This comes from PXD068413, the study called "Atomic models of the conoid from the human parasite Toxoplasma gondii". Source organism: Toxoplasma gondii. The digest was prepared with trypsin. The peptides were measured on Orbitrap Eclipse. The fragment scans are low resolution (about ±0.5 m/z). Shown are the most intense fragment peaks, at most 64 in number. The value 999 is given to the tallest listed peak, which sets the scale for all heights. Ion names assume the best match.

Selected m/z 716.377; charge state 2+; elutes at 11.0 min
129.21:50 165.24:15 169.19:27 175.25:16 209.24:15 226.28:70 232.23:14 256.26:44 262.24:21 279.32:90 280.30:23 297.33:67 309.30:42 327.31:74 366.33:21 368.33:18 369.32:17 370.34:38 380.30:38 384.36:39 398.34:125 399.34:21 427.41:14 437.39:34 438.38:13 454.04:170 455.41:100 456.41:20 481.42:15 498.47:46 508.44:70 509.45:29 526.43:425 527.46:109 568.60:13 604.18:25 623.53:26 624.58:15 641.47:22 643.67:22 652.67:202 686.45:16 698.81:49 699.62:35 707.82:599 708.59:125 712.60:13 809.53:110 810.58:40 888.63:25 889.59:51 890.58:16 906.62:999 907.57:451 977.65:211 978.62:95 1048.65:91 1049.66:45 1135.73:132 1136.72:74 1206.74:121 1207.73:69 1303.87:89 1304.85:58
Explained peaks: y1 at 175.25, b2-NH3 at 209.24, b2 at 226.28, y2 at 232.23, b3-H2O at 279.32, b3 at 297.33, b4-H2O at 366.33, b4 at 384.36, b5-H2O at 437.39, y9++ at 454.04, b5 at 455.41, b5 M+1 at 456.41, a6 at 498.47, b6-H2O at 508.44, b6 at 526.43, b6 M+1 at 527.46, y13++ at 604.18, b7 at 623.53, y6 at 641.47, y14++ at 652.67, precursor-H2O++ at 707.82, y8 at 809.53, y8 M+1 at 810.58, y9-H2O at 888.63, y9-NH3 at 889.59, y9-NH3 M+1 at 890.58, y9 at 906.62, y9 M+1 at 907.57, y10 at 977.65, y10 M+1 at 978.62, y11 at 1048.65, y11 M+1 at 1049.66, y12 at 1135.73, y12 M+1 at 1136.72, y13 at 1206.74, y13 M+1 at 1207.73, y14 at 1303.87, y14 M+1 at 1304.85
Likeliest peptide: KPASAAPPAGTNHGR
Estimated confidence: 99%
Other candidates: none in contention
Elemental formula: C60H98N22O19
Monoisotopic mass: 1430.7379 Da
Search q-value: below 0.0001